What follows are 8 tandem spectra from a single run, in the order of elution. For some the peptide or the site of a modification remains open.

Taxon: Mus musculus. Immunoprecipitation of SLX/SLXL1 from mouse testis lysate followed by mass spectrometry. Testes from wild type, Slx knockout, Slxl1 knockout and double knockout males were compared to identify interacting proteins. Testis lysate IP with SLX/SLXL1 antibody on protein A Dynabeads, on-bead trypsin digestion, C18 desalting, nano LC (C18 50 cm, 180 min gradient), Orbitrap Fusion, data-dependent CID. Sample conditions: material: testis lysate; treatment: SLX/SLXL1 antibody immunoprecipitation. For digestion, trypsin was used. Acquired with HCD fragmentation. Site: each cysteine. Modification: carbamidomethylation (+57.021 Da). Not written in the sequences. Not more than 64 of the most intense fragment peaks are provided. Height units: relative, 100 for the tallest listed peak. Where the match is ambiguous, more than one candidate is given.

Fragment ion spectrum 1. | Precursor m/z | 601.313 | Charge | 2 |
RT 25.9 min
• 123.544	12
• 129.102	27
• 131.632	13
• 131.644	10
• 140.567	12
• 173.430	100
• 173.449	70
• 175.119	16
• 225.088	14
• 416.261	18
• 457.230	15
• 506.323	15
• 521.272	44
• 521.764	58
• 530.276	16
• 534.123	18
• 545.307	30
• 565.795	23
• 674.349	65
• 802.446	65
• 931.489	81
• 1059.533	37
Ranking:
1) AAQEKEELQR (firm)
Calculated mass: 1200.6099 Da | Share of listed intensity explained: 60% | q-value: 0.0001 | Protein: Coiled-coil domain-containing protein 39 (Ccdc39, Q9D5Y1) | Species: Mus musculus | Order taken from the database: L8-Q9
Ion assignments:
931.489 y7
802.446 y6
674.349 y5
521.764 y8-NH3²⁺
521.272 y8-H2O²⁺
1059.533 y8
545.307 y4
565.795 y9²⁺
416.261 y3
530.276 y8²⁺
175.119 y1

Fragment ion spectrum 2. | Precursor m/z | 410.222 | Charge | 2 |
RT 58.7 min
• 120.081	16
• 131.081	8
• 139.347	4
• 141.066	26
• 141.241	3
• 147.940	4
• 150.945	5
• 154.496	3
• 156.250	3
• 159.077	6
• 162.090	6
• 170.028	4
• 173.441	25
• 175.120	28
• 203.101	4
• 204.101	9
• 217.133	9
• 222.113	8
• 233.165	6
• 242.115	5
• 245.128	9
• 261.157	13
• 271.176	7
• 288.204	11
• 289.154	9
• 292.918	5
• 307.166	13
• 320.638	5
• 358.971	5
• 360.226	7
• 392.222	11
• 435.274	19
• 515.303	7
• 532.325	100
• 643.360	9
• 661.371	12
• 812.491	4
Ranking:
1) GTEPFLR (firm)
Calculated mass: 818.4287 Da | Share of listed intensity explained: 62% | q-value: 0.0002 | Protein: Protein chibby homolog 2 (Cby2, Q32MG2) | Species: Mus musculus | Order taken from the database: G1-T2
Ion assignments:
532.325 y4
175.120 y1
141.066 b2-H2O
435.274 y3
120.081 immonium F
661.371 y5
288.204 y2
245.128 internal-PF
217.133 internal-PF-CO
643.360 y5-H2O
131.081 a2
271.176 y2-NH3
515.303 y4-NH3
159.077 b2

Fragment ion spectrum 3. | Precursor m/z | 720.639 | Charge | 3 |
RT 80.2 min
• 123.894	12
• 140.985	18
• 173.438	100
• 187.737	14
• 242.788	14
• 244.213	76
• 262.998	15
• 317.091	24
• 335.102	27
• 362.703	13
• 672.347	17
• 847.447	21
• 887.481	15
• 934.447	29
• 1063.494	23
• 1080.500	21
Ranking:
1) CSSVSSCSELEDFSHSVSR (tentative)
Ion assignments:
934.447 y8
335.102 b3
317.091 b3-H2O
1063.494 y9
672.347 y6

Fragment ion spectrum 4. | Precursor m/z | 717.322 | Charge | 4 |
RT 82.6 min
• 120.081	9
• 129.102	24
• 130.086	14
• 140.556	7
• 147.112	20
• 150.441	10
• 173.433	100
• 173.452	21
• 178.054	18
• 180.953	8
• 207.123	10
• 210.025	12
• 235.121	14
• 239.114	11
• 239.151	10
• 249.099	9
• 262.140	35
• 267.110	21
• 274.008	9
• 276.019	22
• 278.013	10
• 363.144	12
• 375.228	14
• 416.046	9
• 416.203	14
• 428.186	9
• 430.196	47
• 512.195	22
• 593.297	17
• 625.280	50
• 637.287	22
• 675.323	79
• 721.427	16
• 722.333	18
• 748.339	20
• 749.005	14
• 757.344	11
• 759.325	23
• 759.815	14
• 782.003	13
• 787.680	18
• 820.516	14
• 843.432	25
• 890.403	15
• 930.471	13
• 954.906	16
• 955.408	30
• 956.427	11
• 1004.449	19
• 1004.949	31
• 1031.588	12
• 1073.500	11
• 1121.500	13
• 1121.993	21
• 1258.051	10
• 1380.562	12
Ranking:
1) HENMLPHVEADEDIRDEQDSMLDK (firm)
Calculated mass: 2865.2545 Da | Share of listed intensity explained: 57% | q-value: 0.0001 | Protein: Predicted gene 10488 (Gm10488, Q4KL05) | Species: Mus musculus | Order taken from the database: H1-E2, N3-M4, A10-D11, E12-D13, I14-D19
Ion assignments:
675.323 y11²⁺
625.280 b5
430.196 b7²⁺
262.140 y2
1004.949 y17²⁺ 13C
955.408 y16²⁺ 13C
129.102 y1-H2O
759.325 b13²⁺
637.287 b11²⁺
512.195 b4
1121.993 y19²⁺ 13C
267.110 b2
147.112 y1
1004.449 y17²⁺
722.333 b6
787.680 b20³⁺
593.297 y5
954.906 y16²⁺
890.403 y15²⁺
235.121 internal-PH
130.086 y1-NH3
375.228 y3
1121.500 y19²⁺
363.144 b3-H2O
239.114 a2
207.123 internal-PH-CO
249.099 b2-H2O

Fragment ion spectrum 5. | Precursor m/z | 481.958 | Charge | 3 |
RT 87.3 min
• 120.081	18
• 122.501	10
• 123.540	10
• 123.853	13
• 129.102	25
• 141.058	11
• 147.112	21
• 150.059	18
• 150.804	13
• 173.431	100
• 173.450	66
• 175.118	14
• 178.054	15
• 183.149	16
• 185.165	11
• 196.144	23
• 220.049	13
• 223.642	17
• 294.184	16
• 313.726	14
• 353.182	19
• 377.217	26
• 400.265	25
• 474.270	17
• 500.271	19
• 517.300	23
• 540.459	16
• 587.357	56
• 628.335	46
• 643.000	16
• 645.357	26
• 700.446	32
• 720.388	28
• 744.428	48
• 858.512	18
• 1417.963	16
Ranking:
1) KFTPILVQQLEK (firm)
Calculated mass: 1442.8497 Da | Share of listed intensity explained: 45% | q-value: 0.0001 | Protein: Thioredoxin reductase 3 (Txnrd3, Q99MD6) | Species: Mus musculus | Order taken from the database: K1-T3, Q9-E11
Ion assignments:
587.357 b5
744.428 y6
628.335 y5-NH3
700.446 b6
645.357 y5
377.217 b3
129.102 y1-H2O
400.265 b7²⁺
517.300 y4
147.112 y1
500.271 y4-NH3
120.081 immonium F
474.270 b4
294.184 b5²⁺

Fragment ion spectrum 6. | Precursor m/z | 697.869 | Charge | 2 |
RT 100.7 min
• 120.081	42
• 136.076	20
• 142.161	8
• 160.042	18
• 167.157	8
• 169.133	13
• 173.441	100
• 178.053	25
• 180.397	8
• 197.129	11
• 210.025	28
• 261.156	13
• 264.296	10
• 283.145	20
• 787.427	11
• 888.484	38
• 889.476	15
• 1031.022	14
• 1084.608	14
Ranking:
1) YFPVTDVAQLNK (good)
Calculated mass: 1393.7242 Da | Share of listed intensity explained: 38% | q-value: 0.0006 | Protein: Dynein axonemal heavy chain 17 (Dnah17, Q69Z23) | Species: Mus musculus | Order taken from the database: Y1-F2, P3-V4, D6-L10, N11-K12
Ion assignments:
120.081 immonium F
888.484 y8
136.076 immonium Y
283.145 a2
1084.608 y10
261.156 y2
787.427 y7

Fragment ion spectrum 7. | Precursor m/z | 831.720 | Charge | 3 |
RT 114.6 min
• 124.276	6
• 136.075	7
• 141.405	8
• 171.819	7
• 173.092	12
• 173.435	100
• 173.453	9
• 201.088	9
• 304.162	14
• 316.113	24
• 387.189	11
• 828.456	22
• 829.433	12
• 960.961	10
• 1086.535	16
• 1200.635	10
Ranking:
1) AEDVSAMEEANFLEEPLAKDER (good)
Calculated mass: 2492.1377 Da | Share of listed intensity explained: 39% | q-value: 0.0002 | Protein: SH3 domain-containing protein 21 (Sh3d21, Q7TSG5) | Species: Mus musculus | Order taken from the database: A1-E2, V4-A6, M7-L13, P16-D20, E21-R22
Ion assignments:
316.113 b3
828.456 y7
1086.535 y9
304.162 y2
173.092 a2
960.961 y16²⁺
201.088 b2

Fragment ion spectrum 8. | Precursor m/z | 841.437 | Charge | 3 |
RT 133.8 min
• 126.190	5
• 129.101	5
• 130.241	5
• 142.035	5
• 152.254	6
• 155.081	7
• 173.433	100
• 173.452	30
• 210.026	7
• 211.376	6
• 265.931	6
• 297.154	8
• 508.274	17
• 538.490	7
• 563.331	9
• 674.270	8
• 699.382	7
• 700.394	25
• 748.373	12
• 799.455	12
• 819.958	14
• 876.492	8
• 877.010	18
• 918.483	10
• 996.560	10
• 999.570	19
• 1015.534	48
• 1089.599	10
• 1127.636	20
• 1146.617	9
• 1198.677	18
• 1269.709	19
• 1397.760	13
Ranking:
1) ACGGPAQELGALQAAQSLVHFQLR (good)
Calculated mass: 2521.2860 Da | Share of listed intensity explained: 34% | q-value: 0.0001 | Order taken from the database: A1-E8, G10-L12, S17-L18, F21-R24
Ion assignments:
700.394 y5
1127.636 y9
999.570 y8
1269.709 y11
1198.677 y10
819.958 y15²⁺
1397.760 y12
799.455 y6
563.331 y4
876.492 y16²⁺
297.154 internal-PAQ
699.382 y12²⁺